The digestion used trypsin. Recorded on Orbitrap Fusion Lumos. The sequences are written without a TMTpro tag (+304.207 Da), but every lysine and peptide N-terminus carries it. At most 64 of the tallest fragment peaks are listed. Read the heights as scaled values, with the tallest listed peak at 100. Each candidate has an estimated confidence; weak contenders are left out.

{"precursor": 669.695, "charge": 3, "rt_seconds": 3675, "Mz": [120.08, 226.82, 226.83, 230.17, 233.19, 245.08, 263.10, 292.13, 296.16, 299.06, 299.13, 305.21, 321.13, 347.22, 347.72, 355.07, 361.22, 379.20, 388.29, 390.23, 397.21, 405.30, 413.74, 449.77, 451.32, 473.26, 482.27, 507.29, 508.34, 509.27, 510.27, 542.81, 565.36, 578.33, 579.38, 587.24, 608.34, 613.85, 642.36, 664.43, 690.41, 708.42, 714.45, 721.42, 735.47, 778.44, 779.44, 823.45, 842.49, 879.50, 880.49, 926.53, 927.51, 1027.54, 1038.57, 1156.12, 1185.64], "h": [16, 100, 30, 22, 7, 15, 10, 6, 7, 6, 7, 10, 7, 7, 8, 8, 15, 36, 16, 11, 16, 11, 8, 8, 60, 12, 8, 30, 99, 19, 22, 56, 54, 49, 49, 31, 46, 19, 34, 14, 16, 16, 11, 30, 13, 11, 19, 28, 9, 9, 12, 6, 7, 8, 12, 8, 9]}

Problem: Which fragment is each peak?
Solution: 451.32: y1 | 508.34: y2 | 579.38: y3 | 708.42: y4 | 823.45: y5 | 1027.54: y7 | 509.27: b2 | 608.34: b3 | 721.42: b4 | 778.44: b5 | 879.50: b6 | 690.41: y4-H2O | 714.45: b5-CH4SO | 120.08: immonium F | 305.21: tag ion

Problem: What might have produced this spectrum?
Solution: GM[Oxidation]VIGTTGFDEAGK
Confidence in the match: 99%
Also possible: none